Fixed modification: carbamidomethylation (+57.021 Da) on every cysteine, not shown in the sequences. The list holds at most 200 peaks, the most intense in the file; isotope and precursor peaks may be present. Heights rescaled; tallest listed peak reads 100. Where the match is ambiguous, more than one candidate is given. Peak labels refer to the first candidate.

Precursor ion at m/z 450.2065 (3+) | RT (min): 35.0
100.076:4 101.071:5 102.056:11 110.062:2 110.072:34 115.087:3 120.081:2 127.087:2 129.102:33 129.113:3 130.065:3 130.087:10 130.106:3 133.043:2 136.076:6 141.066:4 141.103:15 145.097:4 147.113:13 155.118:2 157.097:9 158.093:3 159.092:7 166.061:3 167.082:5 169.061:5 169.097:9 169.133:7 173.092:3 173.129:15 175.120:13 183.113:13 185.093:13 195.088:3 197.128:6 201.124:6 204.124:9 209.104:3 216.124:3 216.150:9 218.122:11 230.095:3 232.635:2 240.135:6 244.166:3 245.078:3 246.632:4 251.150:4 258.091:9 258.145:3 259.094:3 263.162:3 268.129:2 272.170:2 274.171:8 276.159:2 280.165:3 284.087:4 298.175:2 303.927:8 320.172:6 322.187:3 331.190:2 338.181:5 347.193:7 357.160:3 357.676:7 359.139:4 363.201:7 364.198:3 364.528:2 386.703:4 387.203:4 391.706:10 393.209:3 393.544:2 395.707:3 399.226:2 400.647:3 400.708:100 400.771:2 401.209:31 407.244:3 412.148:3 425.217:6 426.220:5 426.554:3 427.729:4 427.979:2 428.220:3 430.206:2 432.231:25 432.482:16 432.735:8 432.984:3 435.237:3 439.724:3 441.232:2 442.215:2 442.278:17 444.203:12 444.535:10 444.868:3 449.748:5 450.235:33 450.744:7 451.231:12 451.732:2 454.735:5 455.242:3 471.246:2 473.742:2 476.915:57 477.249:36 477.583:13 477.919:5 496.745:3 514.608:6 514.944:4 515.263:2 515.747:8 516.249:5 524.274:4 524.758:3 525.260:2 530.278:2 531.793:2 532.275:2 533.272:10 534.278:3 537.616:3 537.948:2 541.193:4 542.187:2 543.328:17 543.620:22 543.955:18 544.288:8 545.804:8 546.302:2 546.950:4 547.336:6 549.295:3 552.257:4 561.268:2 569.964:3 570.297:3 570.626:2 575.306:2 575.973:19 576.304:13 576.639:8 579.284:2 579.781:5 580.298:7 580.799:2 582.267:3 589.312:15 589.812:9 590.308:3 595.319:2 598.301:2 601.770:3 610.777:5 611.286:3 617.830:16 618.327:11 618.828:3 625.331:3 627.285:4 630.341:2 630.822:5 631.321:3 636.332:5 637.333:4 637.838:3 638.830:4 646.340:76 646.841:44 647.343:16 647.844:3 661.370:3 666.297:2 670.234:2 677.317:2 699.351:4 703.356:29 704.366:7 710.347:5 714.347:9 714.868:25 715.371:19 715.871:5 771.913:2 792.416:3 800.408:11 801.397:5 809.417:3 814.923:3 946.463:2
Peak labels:
* 147.113 = y1
* 276.159 = y2
* 347.193 = y3
* 533.272 = y4
* 661.370 = y5
* 331.190 = y5(2+)
* 395.707 = y6(2+)
* 524.758 = y8(2+)
* 582.267 = y9(2+)
* 610.777 = y10(2+)
* 129.102 = y1-H2O
* 130.087 = y1-NH3
* 258.145 = y2-H2O
* 515.263 = y4-H2O
* 322.187 = y5-H2O(2+)
* 386.703 = y6-H2O(2+)
* 515.747 = y8-H2O(2+)
* 601.770 = y10-H2O(2+)
* 169.061 = b2-NH3
* 284.087 = b3-NH3
* 412.148 = b4-H2O
* 541.193 = b5-H2O
* 670.234 = b6-H2O
* 101.071 = a1
* 158.093 = a2
* 444.203 = precursor-H2O(3+)
* 102.056 = imm. E
* 159.092 = imm. W
* 387.203 = y6-H2O(2+) iso1
* 444.535 = precursor-H2O(3+) iso1
* 444.868 = precursor-H2O(3+) iso2
* 516.249 = y8-H2O(2+) iso1
* 525.260 = y8(2+) iso1
* 534.278 = y4 iso1
Leading candidate: QGDEEEKWAEK
Reliability: 0.90
Molecular formula: C57H85N15O23
Precursor error: +2.5 ppm
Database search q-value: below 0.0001
Order taken from the database: none

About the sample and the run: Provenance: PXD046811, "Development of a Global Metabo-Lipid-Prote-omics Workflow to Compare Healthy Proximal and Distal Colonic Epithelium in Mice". The sample analysed here came from Mus musculus. Conditions of this sample: genotype: wild type; health: healthy. Proteins were subjected to digestion with trypsin. Mass spectrometer Q Exactive HF-X, fragmentation HCD.